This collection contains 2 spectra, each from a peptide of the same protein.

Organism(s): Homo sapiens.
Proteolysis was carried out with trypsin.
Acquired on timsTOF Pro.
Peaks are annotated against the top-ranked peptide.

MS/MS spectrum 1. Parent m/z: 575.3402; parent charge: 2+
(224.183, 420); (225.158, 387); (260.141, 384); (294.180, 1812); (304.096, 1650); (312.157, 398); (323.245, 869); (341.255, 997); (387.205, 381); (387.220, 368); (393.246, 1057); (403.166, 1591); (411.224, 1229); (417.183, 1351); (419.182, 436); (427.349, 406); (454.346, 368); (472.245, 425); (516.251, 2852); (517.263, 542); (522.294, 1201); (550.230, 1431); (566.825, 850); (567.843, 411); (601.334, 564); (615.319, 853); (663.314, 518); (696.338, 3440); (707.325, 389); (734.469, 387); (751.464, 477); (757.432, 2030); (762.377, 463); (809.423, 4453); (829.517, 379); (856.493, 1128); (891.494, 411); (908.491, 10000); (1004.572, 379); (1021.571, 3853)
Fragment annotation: y7 at 908.49, y6 at 809.42, y8 at 1021.57, y5 at 696.34, int VLC[Propionamide]E at 516.25, b6 at 757.43, y2 at 294.18, int C[Propionamide]E at 304.10, int C[Propionamide]EV at 403.17, int C[Propionamide]EVF at 550.23, int LC[Propionamide]E at 417.18, y4 at 522.29, b7 at 856.49, y3 at 393.25, b3 at 341.26, b3-H2O at 323.25, precursor-NH3 2+ at 566.83, b2-NH3 at 225.16, int VLC[Propionamide] at 387.21, b4 at 454.35
Top hit: KLVLC[Propionamide]EVFK (very high)

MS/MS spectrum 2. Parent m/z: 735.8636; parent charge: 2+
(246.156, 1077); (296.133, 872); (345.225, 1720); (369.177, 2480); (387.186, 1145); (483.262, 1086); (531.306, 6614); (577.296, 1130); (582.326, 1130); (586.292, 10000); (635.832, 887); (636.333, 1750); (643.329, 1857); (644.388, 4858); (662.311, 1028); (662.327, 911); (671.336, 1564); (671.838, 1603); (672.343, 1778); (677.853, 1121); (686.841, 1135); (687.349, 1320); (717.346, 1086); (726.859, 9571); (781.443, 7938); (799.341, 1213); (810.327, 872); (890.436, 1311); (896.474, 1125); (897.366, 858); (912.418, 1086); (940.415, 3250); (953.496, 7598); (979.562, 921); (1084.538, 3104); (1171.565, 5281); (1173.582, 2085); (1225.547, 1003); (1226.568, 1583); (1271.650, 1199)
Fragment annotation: y10 2+ at 586.29, precursor-H2O 2+ at 726.86, y6 at 781.44, y8 at 953.50, y4 at 531.31, y10 at 1171.57, y5 at 644.39, b9 at 940.42, y9 at 1084.54, b4-H2O at 369.18, y12 2+ 2nd isotope at 672.34, y3 at 345.23, y12 2+ isotope at 671.84, y12 2+ at 671.34, b4 at 387.19, y7 at 896.47, y2 at 246.16, b11 at 1225.55, y12-H2O 2+ at 662.33
Top hit: EGISMGDHLWVAR (very high)

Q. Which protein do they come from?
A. Glutamine synthetase (GLUL, P15104).

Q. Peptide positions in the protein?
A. KLVLCEVFK (95-103), EGISMGDHLWVAR (210-222).

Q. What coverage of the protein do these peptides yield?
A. Of the 373 residues in the protein, the peptides cover 22, or 6%.